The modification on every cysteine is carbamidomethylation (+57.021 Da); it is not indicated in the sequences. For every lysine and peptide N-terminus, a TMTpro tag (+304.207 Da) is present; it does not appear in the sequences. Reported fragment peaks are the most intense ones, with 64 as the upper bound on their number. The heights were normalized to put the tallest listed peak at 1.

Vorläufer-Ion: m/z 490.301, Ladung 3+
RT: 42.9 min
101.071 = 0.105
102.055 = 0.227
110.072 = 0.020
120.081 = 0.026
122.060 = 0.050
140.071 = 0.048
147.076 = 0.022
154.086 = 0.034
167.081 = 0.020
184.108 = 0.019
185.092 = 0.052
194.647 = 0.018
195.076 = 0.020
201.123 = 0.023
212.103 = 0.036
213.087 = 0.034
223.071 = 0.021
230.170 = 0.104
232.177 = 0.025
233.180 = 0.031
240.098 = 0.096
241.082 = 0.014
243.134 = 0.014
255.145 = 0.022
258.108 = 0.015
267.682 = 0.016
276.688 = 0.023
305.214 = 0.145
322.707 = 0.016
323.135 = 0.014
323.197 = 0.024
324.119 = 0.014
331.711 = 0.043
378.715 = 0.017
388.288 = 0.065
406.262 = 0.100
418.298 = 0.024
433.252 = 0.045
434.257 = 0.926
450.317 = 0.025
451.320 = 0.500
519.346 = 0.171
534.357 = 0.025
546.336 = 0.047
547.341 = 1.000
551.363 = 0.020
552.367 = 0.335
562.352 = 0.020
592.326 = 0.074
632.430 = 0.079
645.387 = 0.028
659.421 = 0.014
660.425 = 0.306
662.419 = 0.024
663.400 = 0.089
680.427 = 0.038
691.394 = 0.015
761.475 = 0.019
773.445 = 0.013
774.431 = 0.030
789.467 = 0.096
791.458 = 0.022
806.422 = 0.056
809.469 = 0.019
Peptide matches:
- ELIEQTK	almost certain
Modified residues: only the fixed ones; Explained intensity: 79%; Bond coverage: 6 of 6; Protein: Thimet oligopeptidase (THOP1, P52888); Organism: Homo sapiens; Order taken from the database: none
Assigned peaks: 451.320 = y1; 552.367 = y2; 276.688 = y2++; 680.427 = y3; 809.469 = y4; 434.257 = b1; 547.341 = b2; 660.425 = b3; 789.467 = b4; 534.357 = y2-H2O; 267.682 = y2-H2O++; 662.419 = y3-H2O; 663.400 = y3-NH3; 331.711 = y3-H2O++; 791.458 = y4-H2O; 406.262 = a1; 519.346 = a2; 632.430 = a3; 761.475 = a4; 240.098 = internal EQ-H2O; 243.134 = internal IE; 258.108 = internal EQ; 101.071 = Q immonium; 102.055 = E immonium; 305.214 = tag ion

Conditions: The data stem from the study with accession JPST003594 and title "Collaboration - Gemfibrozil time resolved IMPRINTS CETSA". Sample organism: Homo sapiens. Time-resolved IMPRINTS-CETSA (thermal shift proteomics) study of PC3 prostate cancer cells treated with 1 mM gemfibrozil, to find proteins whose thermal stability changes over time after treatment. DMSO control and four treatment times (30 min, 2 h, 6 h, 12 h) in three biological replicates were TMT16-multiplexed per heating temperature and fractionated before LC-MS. Sample details: strain: PC3; fraction: 8. Enzymatic digestion was performed using trypsin. Setup: Q Exactive, HCD.